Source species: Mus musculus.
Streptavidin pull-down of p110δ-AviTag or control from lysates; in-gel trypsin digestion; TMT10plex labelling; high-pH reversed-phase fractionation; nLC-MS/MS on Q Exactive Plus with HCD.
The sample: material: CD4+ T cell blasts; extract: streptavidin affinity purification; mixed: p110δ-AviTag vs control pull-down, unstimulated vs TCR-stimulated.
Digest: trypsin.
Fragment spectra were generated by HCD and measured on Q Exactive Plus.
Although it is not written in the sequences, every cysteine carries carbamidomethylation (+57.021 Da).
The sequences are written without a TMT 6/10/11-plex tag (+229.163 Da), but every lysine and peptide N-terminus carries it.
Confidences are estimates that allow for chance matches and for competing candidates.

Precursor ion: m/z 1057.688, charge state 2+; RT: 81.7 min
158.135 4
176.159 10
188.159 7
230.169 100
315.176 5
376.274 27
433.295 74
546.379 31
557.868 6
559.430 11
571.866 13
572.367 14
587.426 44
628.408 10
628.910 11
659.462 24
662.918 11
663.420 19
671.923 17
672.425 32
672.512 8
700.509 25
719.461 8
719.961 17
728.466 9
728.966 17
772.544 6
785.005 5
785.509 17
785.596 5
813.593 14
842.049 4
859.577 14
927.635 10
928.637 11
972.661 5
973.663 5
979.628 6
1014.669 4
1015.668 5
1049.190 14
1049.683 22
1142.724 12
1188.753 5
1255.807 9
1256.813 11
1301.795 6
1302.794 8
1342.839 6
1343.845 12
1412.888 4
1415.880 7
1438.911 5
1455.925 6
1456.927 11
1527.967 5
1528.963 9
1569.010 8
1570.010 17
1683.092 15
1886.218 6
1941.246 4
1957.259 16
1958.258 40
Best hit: KLINSQISLLIGK (90%)
Formula: C89[13C]12H179N20[15N]3O24 | Calculated mass: 2113.3807 Da | Matched intensity: 65% | Backbone bonds with an ion: 12 of 12 | Protein match: Phosphatidylinositol 4,5-bisphosphate 3-kinase catalytic subunit delta isoform (Pik3cd, O35904) | Taxon: Mus musculus | Observed mass: 2113.361 Da
Identified fragments:
158.135 4 ?
176.159 10 ?
188.159 7 ?
230.169 100 cleaved tag
315.176 5 ?
376.274 27 y1
433.295 74 y2
546.379 31 y3
557.868 6 ?
559.430 11 a1
571.866 13 b6²⁺
572.367 14 b6²⁺ M+1
587.426 44 b1
628.408 10 b7²⁺
628.910 11 b7²⁺ M+1
659.462 24 y4
662.918 11 b8-H2O²⁺
663.420 19 ?
671.923 17 b8²⁺
672.425 32 ?
672.512 8 a2
700.509 25 b2
719.461 8 b9-H2O²⁺
719.961 17 ?
728.466 9 b9²⁺
728.966 17 ?
772.544 6 y5
785.005 5 b10²⁺
785.509 17 ?
785.596 5 a3
813.593 14 b3
842.049 4 ?
859.577 14 y6
927.635 10 b4
928.637 11 b4 M+1
972.661 5 y7
973.663 5 y7 M+1
979.628 6 ?
1014.669 4 b5
1015.668 5 b5 M+1
1049.190 14 ?
1049.683 22 ?
1142.724 12 b6
1188.753 5 ?
1255.807 9 b7
1256.813 11 b7 M+1
1301.795 6 y10
1302.794 8 y10 M+1
1342.839 6 b8
1343.845 12 ?
1412.888 4 ?
1415.880 7 ?
1438.911 5 ?
1455.925 6 b9
1456.927 11 b9 M+1
1527.967 5 y12
1528.963 9 ?
1569.010 8 b10
1570.010 17 ?
1683.092 15 ?
1886.218 6 ?
1941.246 4 ?
1957.259 16 ?
1958.258 40 ?